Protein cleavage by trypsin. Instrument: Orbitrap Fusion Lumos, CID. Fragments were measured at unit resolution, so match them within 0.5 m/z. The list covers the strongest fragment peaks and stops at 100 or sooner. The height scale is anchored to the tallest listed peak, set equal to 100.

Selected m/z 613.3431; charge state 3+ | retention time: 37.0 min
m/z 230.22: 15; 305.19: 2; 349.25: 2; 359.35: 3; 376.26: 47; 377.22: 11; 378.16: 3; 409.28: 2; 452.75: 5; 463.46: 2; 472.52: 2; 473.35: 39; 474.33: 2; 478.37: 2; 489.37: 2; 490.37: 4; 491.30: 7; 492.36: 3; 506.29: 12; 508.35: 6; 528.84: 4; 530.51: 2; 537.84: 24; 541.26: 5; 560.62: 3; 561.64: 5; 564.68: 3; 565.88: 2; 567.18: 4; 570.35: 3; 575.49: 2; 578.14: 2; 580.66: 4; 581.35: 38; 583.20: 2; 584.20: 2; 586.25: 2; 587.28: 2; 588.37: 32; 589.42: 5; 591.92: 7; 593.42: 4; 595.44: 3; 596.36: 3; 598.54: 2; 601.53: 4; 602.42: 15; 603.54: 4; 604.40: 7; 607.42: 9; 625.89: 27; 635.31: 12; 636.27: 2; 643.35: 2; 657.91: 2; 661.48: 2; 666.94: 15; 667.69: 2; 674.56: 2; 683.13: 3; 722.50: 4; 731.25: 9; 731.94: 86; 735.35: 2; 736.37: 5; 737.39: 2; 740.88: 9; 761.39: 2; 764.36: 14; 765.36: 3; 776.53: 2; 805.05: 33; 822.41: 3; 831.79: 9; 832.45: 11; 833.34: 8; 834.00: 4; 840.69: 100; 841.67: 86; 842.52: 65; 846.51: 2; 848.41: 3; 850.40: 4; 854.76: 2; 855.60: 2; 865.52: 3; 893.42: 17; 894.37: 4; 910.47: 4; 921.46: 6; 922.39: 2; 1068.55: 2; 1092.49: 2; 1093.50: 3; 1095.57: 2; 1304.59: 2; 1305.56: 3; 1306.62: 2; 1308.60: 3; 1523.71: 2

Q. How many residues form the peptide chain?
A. The peptide has 9 residues.

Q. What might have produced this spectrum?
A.
1. [TMT6plex]-FEEEEK[TMT6plex]PDK[TMT6plex] (99%)

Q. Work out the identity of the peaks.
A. 376.26: y1 +K[TMT6plex] | 491.30: y2 +D | 588.37: y3 +P | 473.35: y4 2+ +K[TMT6plex] | 537.84: y5 2+ +E | 602.42: y6 2+ +E | 666.94: y7 2+ +E | 731.25: y8 2+ +E | 506.29: b2 +[TMT6plex]-FE | 635.31: b3 +E | 764.36: b4 +E | 893.42: b5 +E | 625.89: b6 2+ +K[TMT6plex] | 674.56: b7 2+ +P | 570.35: y3-H2O | 349.25: a1 | 492.36: y2 isotope | 589.42: y3 isotope | 636.27: b3 isotope | 765.36: b4 isotope | 894.37: b5 isotope

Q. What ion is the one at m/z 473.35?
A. m/z 473.35 is labelled y4 2+, which refers to the last 4 residues (KPDK), charge 2+.

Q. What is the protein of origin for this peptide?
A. Protein PRRC2B (PRRC2B, Q5JSZ5), residues 1020 to 1028.

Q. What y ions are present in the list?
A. y1, y2, y3, y4, y5, y6, y7 and y8.

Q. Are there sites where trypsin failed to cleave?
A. Zero.